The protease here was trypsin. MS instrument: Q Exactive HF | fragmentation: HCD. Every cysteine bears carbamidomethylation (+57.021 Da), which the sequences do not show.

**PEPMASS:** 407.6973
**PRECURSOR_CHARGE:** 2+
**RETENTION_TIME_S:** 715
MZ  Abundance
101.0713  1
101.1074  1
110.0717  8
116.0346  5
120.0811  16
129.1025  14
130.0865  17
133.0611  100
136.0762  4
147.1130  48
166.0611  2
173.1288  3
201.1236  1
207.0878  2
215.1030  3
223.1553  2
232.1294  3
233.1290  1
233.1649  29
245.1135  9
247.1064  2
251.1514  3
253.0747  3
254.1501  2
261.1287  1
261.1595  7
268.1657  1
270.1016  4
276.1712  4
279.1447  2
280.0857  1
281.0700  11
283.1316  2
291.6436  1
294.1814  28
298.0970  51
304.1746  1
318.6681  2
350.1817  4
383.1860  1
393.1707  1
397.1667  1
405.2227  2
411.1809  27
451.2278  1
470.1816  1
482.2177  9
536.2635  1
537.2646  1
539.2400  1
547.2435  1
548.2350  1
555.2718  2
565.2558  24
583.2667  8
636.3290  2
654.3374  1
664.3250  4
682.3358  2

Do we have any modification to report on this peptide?
The answer is no.

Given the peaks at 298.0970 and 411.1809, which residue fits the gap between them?
A difference of 113.0839 is observed; it matches leucine or isoleucine (L/I), residue mass 113.0841.

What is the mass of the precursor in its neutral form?
Neutral mass: 813.380 Da; formula: (m/z − 1.00728) × 2.

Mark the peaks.
mz,ion
110.07,imm H
116.03,y1-17
133.06,y1
173.13,int TV-28
201.12,int TV
215.10,y2-17
223.16,int HI-28
232.13,y2
251.15,int HI
270.10,a2
280.09,b2-18
283.13,b5-18^2+
298.10,b2
383.19,a3
393.17,b3-18
411.18,b3
482.22,b4
555.27,a5
565.26,b5-18
583.27,b5
654.34,a6
664.33,b6-18
682.34,b6

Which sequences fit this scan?
CHIATVN
Assignment confidence: 0.98
Also possible: none in contention

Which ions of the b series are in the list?
b2, b3, b4, b5 and b6.

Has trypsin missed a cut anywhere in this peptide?
It has none.